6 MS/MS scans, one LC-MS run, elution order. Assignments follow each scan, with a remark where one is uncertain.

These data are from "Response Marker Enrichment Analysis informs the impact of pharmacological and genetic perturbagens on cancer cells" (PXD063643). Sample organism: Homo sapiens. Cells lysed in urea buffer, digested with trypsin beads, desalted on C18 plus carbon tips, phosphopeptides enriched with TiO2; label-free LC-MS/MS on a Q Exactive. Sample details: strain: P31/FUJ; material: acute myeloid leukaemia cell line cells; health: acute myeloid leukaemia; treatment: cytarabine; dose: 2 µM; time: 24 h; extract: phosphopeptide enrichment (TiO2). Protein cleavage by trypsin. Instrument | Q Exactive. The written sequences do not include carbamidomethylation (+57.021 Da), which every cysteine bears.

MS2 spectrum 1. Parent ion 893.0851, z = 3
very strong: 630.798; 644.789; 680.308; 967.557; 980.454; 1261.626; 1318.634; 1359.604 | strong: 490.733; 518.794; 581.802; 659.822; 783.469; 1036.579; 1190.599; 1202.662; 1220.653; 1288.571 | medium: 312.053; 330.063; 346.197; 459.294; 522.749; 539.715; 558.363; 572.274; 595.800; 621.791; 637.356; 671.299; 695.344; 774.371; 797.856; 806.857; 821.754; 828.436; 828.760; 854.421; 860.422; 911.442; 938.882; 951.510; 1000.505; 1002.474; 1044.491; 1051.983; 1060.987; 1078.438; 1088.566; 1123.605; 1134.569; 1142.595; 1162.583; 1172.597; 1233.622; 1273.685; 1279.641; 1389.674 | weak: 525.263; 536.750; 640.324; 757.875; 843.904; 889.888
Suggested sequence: TDSQSVRHS(+79.97)PIAPSS(+79.97)PSPQVLAQK (prob. 80%)
Neutral mass: 2676.233 Da
Fragment annotation: 459.294: y4 | 490.733: b9-H3PO4(2+) | 518.794: y10-H3PO4(2+) | 539.715: b9(2+) | 558.363: y5 | 595.800: b11-H3PO4(2+) | 644.789: b11(2+) | 659.822: y12(2+) | 671.299: b12-H2O(2+) | 680.308: b12(2+) | 695.344: y13(2+) | 774.371: b7 | 783.469: y7 | 806.857: b15-H3PO4(2+) | 860.422: precursor-H3PO4(3+) | 911.442: b8 | 938.882: b17-H2O(2+) | 967.557: y9 | 980.454: b9-H3PO4 | 1036.579: y10-H3PO4 | 1060.987: b20-H3PO4(2+) | 1078.438: b9 | 1123.605: y11-H3PO4 | 1134.569: y10 | 1190.599: b11-H3PO4 | 1220.653: y12-H3PO4 | 1261.626: b12-H3PO4 | 1288.571: b11 | 1318.634: y12 | 1359.604: b12 | 1389.674: y13

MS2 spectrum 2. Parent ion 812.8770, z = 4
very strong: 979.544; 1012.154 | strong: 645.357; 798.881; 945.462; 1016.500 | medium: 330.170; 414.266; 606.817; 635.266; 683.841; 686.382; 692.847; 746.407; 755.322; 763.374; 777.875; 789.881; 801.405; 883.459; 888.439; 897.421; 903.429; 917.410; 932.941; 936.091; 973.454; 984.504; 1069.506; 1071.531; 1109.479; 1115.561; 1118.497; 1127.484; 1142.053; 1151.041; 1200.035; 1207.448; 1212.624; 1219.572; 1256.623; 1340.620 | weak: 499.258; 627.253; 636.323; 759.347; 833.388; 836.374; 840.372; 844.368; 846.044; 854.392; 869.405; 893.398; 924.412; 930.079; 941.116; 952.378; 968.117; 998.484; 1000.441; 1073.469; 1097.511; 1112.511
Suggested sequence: TIDLGAAAHYTGDKAS(+79.97)PDQNASTHTPQSSVK (prob. 95%)
Protein match: Clathrin interactor 1 (CLINT1, Q14677) | Location: 284-314 | Organism: Homo sapiens | Neutral mass: 3247.479 Da | Residues the ladder does not order: T1-I2, G5-A6, T11-S16, P17-D18, N20-A21, P26-K31
Fragment annotation: 330.170: b3 | 645.357: y6 | 683.841: y13-H2O(2+) | 692.847: y13(2+) | 746.407: y7 | 759.347: y29(4+) | 777.875: b16-H3PO4(2+) | 789.881: y15-H2O(2+) | 798.881: y15(2+) | 833.388: y16-H3PO4(2+) | 846.044: y23(3+) | 883.459: y8 | 893.398: y25(3+) | 924.412: b18-NH3(2+) | 936.091: y27(3+) | 973.454: y18-NH3(2+) | 984.504: y9 | 1069.506: y21-H3PO4(2+) | 1071.531: y10 | 1109.479: y21-H2O(2+) | 1118.497: y21(2+) | 1151.041: y22-H3PO4(2+) | 1200.035: y22(2+) | 1219.572: y23-H3PO4(2+) | 1256.623: y12

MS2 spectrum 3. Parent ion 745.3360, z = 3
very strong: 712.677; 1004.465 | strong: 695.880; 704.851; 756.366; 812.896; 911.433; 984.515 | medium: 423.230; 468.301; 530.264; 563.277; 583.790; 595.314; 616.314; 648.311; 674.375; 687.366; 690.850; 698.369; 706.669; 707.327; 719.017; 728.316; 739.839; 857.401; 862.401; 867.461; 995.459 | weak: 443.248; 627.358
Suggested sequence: KGES(+79.97)QTDIEITREEDFTR (prob. 75%); alternatively KGESQT(+79.97)DIEITREEDFTR (prob. 15%)
Protein match: T-complex protein 1 subunit gamma (CCT3, P49368) | Location: 249-266 | Organism: Homo sapiens | Neutral mass: 2232.986 Da
Fragment annotation, taking the likeliest candidate: 423.230: y3 | 583.790: y9(2+) | 648.311: y10(2+) | 704.851: y11(2+) | 712.677: precursor-H3PO4(3+) | 728.316: b7-H3PO4 | 812.896: y13(2+) | 857.401: b15-H3PO4(2+) | 911.433: y15-H3PO4(2+) | 1004.465: y17-H3PO4(2+)

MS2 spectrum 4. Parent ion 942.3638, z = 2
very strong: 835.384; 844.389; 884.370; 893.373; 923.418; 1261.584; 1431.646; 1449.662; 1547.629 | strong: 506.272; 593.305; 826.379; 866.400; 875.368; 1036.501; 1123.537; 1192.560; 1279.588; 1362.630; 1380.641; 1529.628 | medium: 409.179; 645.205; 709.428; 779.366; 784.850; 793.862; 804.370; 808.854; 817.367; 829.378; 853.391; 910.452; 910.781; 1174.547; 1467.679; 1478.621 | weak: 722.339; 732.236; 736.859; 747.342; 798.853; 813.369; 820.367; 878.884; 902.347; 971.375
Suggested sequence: T(+79.97)HSTSS(+79.97)SLGSGESPFSR (prob. 70%); alternatively THS(+79.97)TSS(+79.97)SLGSGESPFSR (prob. 15%); alternatively T(+79.97)HSTSSS(+79.97)LGSGESPFSR (prob. 5%)
Protein match: Protein NDRG3 (NDRG3, Q9UGV2) | Location: 329-345 | Organism: Homo sapiens | Neutral mass: 1882.713 Da
Fragment annotation, taking the likeliest candidate: 409.179: b4-H3PO4 | 506.272: y4 | 593.305: y5 | 722.339: y6 | 779.366: y7 | 866.400: y8 | 893.373: precursor-H3PO4(2+) | 923.418: y9 | 1036.501: y10 | 1123.537: y11 | 1192.560: y12-H3PO4 | 1279.588: y13-H3PO4 | 1380.641: y14-H3PO4 | 1467.679: y15-H3PO4 | 1478.621: y14 | 1547.629: y15-H2O

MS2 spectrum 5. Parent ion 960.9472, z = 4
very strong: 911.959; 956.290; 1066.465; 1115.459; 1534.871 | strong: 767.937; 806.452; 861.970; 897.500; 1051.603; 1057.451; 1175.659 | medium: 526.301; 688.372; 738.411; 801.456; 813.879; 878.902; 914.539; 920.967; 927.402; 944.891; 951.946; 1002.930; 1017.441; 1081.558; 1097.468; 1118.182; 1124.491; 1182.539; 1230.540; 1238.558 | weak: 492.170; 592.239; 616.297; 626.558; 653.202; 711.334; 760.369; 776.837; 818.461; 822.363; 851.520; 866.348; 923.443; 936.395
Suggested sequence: TVSSDGCST(+79.97)PSREEGGCSLASTPATTLHLLQLSGQR (prob. 20%); alternatively TVSS(+79.97)DGCSTPSREEGGCSLASTPATTLHLLQLSGQR (prob. 10%); alternatively TVS(+79.97)SDGCSTPSREEGGCSLASTPATTLHLLQLSGQR (prob. 10%); alternatively TVSSDGCS(+79.97)TPSREEGGCSLASTPATTLHLLQLSGQR (prob. 10%)
Neutral mass: 3839.760 Da
Fragment annotation, taking the likeliest candidate: 526.301: y9(2+) | 688.372: y6 | 767.937: y14(2+) | 801.456: y7 | 818.461: y15(2+) | 861.970: y16(2+) | 897.500: y17(2+) | 914.539: y8 | 1051.603: y9 | 1534.871: y14

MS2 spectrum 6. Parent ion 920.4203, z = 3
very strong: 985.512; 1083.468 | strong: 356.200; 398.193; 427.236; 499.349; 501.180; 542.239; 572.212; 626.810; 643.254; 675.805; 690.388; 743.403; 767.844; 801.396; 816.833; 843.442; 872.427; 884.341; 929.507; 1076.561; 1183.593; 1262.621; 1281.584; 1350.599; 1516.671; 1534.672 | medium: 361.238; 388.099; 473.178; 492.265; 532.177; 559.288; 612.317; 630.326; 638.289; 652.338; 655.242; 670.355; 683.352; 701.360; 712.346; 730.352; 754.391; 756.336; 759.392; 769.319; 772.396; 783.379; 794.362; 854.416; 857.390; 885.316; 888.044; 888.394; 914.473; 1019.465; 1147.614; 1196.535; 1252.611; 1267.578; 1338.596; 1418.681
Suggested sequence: AAAAAAAATMALAAPSS(+79.97)PTPES(+79.97)PTMLTK (prob. 85%); alternatively AAAAAAAATMALAAPS(+79.97)SPTPES(+79.97)PTMLTK (prob. 5%)
Protein match: Inner centromere protein (INCENP, Q9NQS7) | Location: 127-154 | Organism: Homo sapiens | Neutral mass: 2758.239 Da | Residues the ladder does not order: A7-T9, P15-S17, P18-T19, P20-E21, P23-M25, L26-K28
Fragment annotation, taking the likeliest candidate: 361.238: y3 | 427.236: b6 | 542.239: y9(2+) | 652.338: b9-H2O | 670.355: b9 | 675.805: y12-H3PO4(2+) | 690.388: y6 | 759.392: y7-H3PO4 | 767.844: y14-H3PO4(2+) | 783.379: b10-H2O | 801.396: b10 | 816.833: y14(2+) | 854.416: b11-H2O | 857.390: y7 | 872.427: b11 | 985.512: b12 | 1083.468: y9 | 1183.593: y11-H3PO4 | 1281.584: y11 | 1350.599: y12-H3PO4 | 1534.672: y14-H3PO4